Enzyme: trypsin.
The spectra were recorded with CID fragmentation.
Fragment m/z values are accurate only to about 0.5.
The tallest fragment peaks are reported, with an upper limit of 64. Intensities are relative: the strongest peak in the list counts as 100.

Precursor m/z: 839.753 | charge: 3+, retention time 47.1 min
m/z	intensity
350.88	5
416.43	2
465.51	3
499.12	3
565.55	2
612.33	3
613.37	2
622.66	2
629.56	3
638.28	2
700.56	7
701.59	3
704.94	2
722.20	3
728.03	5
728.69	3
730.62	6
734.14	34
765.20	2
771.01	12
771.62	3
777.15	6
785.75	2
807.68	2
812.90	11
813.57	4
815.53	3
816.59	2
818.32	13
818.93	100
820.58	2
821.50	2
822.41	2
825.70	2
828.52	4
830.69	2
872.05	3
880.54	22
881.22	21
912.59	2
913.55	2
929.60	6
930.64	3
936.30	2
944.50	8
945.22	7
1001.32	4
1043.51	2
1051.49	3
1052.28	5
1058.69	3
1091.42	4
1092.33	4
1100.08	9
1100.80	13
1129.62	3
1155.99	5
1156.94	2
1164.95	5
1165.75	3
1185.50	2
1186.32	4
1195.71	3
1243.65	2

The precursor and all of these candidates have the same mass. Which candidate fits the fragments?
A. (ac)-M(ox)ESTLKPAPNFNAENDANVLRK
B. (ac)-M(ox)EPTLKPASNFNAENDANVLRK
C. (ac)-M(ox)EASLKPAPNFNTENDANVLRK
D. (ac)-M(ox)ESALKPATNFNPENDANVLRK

Option B. How many b and y ions match? 19 for A, 22 for B, 16 for C and 16 for D.

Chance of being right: 99%
Peak identities: 700.56 [y6]; 701.59 [y6+i]; 734.14 [y20(3+)]; 771.01 [y21-H2O(3+)]; 815.53 [y7]; 880.54 [y16(2+)]; 929.60 [y8]; 930.64 [y8+i]; 944.50 [y17(2+)]; 1058.69 [y9]; 1100.08 [y20(2+)]; 1129.62 [y10]; 1186.32 [b21(2+)]; 1243.65 [y11]